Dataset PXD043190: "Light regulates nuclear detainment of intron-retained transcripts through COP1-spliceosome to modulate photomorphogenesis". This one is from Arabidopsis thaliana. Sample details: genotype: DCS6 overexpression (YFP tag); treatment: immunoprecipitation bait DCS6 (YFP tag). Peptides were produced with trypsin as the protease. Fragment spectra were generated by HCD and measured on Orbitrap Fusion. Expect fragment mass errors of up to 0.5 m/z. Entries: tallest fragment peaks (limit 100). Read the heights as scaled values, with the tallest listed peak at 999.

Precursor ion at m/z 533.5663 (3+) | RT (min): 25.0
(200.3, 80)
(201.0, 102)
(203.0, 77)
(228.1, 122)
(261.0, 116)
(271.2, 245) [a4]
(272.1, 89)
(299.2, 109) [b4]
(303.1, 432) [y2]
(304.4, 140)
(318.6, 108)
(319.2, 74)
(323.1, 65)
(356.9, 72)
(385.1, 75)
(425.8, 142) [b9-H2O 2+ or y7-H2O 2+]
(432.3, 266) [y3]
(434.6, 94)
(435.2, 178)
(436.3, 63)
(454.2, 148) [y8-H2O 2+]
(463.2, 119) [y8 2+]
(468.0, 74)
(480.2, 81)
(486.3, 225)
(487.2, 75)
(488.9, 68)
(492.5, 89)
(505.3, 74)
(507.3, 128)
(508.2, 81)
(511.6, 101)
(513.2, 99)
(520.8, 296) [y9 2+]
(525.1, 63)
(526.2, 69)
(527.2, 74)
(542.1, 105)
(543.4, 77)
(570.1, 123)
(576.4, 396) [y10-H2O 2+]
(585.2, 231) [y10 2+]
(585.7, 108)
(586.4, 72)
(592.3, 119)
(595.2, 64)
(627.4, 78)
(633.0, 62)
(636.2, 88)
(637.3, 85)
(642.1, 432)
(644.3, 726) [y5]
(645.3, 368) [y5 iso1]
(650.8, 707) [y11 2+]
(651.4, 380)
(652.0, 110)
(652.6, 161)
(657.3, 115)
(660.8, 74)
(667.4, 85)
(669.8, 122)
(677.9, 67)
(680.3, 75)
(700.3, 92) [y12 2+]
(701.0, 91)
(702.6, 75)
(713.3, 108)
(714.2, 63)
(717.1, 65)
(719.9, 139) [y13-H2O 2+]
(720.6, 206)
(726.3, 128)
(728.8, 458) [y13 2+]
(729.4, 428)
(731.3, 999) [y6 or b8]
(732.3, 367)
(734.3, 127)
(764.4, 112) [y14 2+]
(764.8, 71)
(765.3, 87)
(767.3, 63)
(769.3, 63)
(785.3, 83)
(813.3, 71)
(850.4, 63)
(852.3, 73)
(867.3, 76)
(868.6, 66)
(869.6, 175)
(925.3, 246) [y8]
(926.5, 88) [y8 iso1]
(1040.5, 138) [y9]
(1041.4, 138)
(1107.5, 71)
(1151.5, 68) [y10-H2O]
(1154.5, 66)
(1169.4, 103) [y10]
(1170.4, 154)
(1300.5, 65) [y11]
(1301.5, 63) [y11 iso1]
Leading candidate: AAGVMEDGHSPDEQR
Confidence: high
Formula: C63H99N21O26S; Mass error: -1.3 ppm; Matched intensity: 45%; Bond coverage: 10 of 14